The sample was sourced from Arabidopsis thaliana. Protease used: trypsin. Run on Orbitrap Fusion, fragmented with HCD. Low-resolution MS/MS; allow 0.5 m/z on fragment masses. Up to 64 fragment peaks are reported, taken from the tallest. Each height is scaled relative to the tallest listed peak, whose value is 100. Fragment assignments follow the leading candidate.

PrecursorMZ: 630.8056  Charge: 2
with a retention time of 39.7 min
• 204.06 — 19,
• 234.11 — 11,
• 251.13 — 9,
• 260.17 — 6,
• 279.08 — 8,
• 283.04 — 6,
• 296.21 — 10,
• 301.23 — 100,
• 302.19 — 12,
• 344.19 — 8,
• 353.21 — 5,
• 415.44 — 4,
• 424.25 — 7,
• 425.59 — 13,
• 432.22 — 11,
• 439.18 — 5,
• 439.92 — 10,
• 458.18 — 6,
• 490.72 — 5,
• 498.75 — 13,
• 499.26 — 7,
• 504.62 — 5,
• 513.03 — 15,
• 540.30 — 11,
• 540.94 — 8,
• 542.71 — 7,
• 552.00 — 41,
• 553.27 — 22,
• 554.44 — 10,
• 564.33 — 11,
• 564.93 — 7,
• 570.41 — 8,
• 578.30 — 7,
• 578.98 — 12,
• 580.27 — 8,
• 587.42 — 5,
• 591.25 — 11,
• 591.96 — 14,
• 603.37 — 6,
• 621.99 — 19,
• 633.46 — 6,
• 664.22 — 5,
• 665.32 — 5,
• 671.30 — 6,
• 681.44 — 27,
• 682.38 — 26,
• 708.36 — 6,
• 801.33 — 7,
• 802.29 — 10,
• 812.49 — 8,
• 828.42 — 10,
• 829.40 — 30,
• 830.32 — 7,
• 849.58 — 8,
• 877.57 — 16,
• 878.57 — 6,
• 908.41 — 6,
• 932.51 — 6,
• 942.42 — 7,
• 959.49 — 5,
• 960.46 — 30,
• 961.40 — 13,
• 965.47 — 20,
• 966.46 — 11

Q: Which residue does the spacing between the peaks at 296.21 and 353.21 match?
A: Between the peaks lies a gap of 57.00, matching glycine (G), for which the residue mass is 57.02.

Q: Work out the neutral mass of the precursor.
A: By the relation M = (m/z − 1.00728) × 2, M is 1259.597 Da.

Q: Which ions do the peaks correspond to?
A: y2 (204.06) | y3 (301.23) | y4 (432.22) | y6 (708.36) | y8 (908.41) | y9 (965.47) | y10 2+ (552.00) | b3 (296.21) | b4 (353.21) | b6 (553.27) | b8 (829.40) | b9 (960.46) | b7-H2O (664.22) | b9-H2O (942.42) | a9 (932.51) | parent-H2O 2+ (621.99) | b6 M+1 (554.44) | b8 M+1 (830.32) | b9 M+1 (961.40) | y9 M+1 (966.46)

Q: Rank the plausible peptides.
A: GTHGSLEFMPGK - 99%

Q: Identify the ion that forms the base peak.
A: The peak at m/z 301.23 comes from y3, that is, the last 3 residues (PGK), charge 1+.

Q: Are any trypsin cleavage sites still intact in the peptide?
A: Zero.

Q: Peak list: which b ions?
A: b3, b4, b6, b8 and b9.